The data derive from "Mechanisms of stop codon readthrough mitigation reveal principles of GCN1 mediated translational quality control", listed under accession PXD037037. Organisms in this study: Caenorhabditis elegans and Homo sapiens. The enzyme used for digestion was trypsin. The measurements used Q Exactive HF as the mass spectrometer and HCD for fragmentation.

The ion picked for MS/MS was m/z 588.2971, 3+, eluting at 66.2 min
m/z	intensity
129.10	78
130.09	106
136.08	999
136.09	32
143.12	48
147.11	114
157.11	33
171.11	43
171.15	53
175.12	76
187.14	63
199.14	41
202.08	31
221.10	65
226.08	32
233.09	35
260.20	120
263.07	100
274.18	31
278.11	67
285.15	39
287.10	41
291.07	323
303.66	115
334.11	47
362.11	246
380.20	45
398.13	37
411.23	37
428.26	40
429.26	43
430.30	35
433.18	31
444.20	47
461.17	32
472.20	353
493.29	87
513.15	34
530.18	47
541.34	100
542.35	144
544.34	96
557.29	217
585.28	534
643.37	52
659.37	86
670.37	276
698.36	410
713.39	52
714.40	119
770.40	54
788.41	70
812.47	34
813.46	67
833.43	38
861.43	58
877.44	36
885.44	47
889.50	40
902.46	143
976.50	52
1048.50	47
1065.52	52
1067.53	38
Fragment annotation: no assignments
Proposed sequence: no confident match
Observed mass: 1761.869 Da